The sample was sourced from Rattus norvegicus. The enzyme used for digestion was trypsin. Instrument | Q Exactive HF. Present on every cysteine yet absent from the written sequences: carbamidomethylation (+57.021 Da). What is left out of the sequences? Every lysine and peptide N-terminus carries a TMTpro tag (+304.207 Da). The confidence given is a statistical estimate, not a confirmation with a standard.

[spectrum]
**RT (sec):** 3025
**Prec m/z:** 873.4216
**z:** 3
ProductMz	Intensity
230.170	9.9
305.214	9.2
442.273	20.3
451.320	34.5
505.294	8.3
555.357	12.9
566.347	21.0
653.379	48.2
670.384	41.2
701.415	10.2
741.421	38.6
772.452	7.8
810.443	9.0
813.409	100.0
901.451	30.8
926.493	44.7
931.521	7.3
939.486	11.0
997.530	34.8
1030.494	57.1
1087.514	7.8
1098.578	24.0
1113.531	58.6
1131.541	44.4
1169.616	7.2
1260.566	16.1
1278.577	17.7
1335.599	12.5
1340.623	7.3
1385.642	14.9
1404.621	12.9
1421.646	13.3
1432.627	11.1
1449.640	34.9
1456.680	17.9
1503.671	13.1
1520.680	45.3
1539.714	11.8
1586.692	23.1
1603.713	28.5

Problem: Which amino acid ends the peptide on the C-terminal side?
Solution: That is lysine (K).

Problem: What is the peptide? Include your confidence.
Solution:
* HLDACETM[+15.9949]GNATAICSDK - 0.99

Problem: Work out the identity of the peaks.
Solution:
813.409,y4
1113.531,b7-H2O
1030.494,b6
653.379,y3
1520.680,b11
926.493,y5
1131.541,b7
670.384,b3
741.421,b4
1449.640,b10
997.530,y6
451.320,y1
901.451,b5
1603.713,b12-H2O
1098.578,y7
566.347,y2
442.273,b1
1456.680,b11-CH4SO
1278.577,b8
1260.566,b8-H2O
1385.642,b10-CH4SO
1421.646,a10
555.357,b2
1335.599,b9
1432.627,b10-NH3
305.214,whole tag
1169.616,y8

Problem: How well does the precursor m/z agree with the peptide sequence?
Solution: Calculated m/z: 873.4217; error: -0.1 ppm.